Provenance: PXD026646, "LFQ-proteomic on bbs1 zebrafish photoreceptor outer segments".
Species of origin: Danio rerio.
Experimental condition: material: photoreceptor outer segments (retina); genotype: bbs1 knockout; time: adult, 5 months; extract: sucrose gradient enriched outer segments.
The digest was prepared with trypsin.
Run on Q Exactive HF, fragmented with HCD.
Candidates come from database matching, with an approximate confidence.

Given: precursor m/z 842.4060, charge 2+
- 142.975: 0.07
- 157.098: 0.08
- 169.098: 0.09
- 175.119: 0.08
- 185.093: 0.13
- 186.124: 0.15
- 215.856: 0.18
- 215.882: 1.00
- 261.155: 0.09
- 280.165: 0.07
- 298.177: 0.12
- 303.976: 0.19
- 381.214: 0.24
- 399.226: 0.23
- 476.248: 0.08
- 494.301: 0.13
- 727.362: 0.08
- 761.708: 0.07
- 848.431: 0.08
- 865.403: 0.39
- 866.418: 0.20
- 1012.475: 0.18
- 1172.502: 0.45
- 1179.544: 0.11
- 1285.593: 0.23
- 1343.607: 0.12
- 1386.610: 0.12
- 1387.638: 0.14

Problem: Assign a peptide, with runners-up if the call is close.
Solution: SPLTIC(+57.02)FPEYSGANK (near certain, 99%)

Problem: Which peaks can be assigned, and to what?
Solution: y2 +NK at 261.155; y5 +SGA at 476.248; y8 +PEY at 865.403; y9 +F at 1012.475; y10 +C(+57.02) at 1172.502; y11 +I at 1285.593; y12 +T at 1386.610; b2 +SP at 185.093; b3 +L at 298.177; b4 +T at 399.226; b3-18 at 280.165; b4-18 at 381.214; b5-18 at 494.301; a2 at 157.098